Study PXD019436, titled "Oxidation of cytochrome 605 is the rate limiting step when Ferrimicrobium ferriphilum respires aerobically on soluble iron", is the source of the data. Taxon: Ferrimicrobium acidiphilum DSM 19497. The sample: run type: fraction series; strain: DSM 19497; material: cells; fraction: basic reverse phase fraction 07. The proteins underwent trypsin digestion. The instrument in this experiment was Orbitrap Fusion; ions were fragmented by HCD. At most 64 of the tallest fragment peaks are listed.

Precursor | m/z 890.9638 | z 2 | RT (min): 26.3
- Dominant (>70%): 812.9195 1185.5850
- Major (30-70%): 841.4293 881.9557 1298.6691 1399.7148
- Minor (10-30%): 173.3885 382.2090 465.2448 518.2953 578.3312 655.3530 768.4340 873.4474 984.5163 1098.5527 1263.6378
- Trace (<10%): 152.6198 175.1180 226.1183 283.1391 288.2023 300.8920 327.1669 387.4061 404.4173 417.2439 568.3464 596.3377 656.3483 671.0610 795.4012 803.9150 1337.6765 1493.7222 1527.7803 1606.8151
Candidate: VGPQTISNSQ(+0.98)LHTELR [fairly confident, 95%]
Modifications: deamidation on Q10
Chemical formula: C75H125N23O27
Calculated mass: 1779.9115 Da
Backbone bonds with an ion: 14 of 15
Source protein: Foldase protein PrsA (prsA, A0A0D8FUV8)
Observed mass: 1779.913 Da
Peak assignments: 175.1180 [y1+], 226.1183 [int PQ], 283.1391 [int GPQ], 288.2023 [y2+], 327.1669 [int PQT], 382.2090 [b4+], 417.2439 [y3+], 465.2448 [b5-H2O+], 518.2953 [y4+], 568.3464 [a6+], 578.3312 [b6-H2O+], 596.3377 [b6+], 655.3530 [y5+], 768.4340 [y6+], 795.4012 [b15-NH3++], 803.9150 [b15++], 812.9195 [y14++], 841.4293 [y15++], 881.9557 [precursor-H2O++], 984.5163 [y8+], 1098.5527 [y9+], 1185.5850 [y10+], 1263.6378 [b12+], 1298.6691 [y11+], 1399.7148 [y12+], 1493.7222 [b14+], 1527.7803 [y13+], 1606.8151 [b15+]